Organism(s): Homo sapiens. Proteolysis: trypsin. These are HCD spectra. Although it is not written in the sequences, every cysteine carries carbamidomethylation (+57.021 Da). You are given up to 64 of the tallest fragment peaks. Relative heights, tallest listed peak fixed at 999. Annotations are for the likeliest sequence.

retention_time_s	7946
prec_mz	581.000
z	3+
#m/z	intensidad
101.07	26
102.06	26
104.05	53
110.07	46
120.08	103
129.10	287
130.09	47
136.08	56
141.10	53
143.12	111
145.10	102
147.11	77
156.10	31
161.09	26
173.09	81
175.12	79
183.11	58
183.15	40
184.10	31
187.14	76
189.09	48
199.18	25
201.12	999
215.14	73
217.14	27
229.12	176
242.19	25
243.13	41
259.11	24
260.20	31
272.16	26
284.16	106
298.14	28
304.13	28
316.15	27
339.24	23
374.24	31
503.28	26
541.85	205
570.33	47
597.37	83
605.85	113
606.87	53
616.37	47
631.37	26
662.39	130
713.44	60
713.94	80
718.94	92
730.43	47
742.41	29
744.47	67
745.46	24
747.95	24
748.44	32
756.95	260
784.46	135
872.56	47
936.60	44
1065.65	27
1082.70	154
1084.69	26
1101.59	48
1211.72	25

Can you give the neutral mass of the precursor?
Result 1739.978 Da; calc: (m/z − 1.00728) × 3.

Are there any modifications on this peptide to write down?
None to report.

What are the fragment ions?
ion	m/z
a2	201.12
y1-H2O	129.10
b2	229.12
y1	147.11
y5	616.37
y1-NH3	130.09
y3	374.24
y2	260.20
b3-H2O	298.14
b3	316.15
Imm-Q	101.07
Imm-E	102.06
y4	503.28
y2-H2O	242.19
int PLK	339.24

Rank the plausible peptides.
- DLSTIEPLKQLENLK (very likely)
- TAMLLALQRPELVER picked at isotope +1 (long shot)
The fragments do not clearly separate these candidates.

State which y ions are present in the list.
y1, y2, y3, y4 and y5.

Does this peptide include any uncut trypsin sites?
The missed-cleavage count is 1, with no cut after K9.

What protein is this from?
Putative uncharacterized protein ANP32CP (ANP32CP, O43423), residues 98 to 112.